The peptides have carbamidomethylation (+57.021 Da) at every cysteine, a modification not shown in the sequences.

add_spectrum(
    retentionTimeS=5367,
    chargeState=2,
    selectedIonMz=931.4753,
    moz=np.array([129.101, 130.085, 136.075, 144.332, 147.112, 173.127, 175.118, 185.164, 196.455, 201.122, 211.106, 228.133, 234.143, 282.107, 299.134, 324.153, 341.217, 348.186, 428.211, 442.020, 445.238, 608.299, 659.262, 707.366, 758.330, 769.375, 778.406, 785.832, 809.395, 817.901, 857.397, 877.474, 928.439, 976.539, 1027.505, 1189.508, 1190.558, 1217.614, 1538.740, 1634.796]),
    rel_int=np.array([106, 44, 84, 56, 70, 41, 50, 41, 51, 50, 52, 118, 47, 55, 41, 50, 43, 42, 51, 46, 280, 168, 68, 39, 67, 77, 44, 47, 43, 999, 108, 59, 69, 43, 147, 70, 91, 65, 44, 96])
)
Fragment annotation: 129.101 y1-H2O | 130.085 y1-NH3 | 136.075 immonium Y | 147.112 y1 | 211.106 b2-NH3 | 228.133 b2 | 234.143 y2 | 299.134 int PNS | 324.153 int PPE | 348.186 y3 | 428.211 y4-NH3 | 445.238 y4 | 608.299 b6 | 659.262 int PPEGYD | 707.366 y6 | 769.375 y14²⁺ | 778.406 y7 | 809.395 y15-NH3²⁺ | 817.901 y15²⁺ | 877.474 y8 | 976.539 y9 | 1634.796 y15
Plausible peptides:
- VQPPEGYDVVAVYPNSK (90%)
Formula: C85H128N20O27 | Monoisotopic mass: 1860.9258 Da | Precursor error: +5.5 ppm | Bonds covered: 11 of 16 | Protein: PDZ and LIM domain protein 4 (PDLIM4, A0A671X9F8) | Protein positions: 376-392 | Species: Sparus aurata | Measured neutral mass: 1860.936 Da

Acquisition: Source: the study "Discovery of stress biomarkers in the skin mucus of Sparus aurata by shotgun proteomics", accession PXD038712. The sample derives from Sparus aurata. The sample: material: skin mucus; treatment: hypoxia. The digestion used trypsin. Tandem mass spectra were obtained on Q Exactive.